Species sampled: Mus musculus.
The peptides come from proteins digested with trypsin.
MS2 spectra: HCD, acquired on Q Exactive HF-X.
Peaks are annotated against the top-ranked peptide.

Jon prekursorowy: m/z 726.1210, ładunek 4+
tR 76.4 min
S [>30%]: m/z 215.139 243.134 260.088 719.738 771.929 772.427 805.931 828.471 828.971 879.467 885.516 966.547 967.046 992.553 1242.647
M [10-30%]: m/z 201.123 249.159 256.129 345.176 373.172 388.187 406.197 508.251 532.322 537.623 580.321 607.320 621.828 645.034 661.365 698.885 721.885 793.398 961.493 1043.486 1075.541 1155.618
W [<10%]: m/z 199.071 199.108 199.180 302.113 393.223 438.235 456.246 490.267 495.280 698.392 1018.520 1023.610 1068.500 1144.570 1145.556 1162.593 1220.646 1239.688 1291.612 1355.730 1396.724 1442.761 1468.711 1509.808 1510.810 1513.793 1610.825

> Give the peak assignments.
532.32 -> y5; 661.37 -> y6; 879.47 -> y8; 992.55 -> y9; 1155.62 -> y10; 1242.65 -> y11; 621.83 -> y11 2+; 1355.73 -> y12; 1442.76 -> y13; 721.89 -> y13 2+; 1513.79 -> y14; 805.93 -> y15 2+; 537.62 -> y15 3+; 260.09 -> b3; 373.17 -> b4; 961.49 -> b9; 1018.52 -> b10; 1075.54 -> b11; 1291.61 -> b13; 1144.57 -> b12-H2O; 1145.56 -> b12-NH3; 345.18 -> a4; 256.13 -> int(PAS); 456.25 -> int(PASLS); 490.27 -> int(FKVD)

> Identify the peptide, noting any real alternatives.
{"SGDIFKVDVGGSEPASLSYLAFEGATKR": "99%"}

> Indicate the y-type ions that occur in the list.
y5, y6, y8, y9, y10, y11, y12, y13, y14 and y15.

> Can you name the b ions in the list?
b3, b4, b9, b10, b11 and b13.

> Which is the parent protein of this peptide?
Exosome complex component RRP40 (Exosc3, Q7TQK4), residues 124 to 151.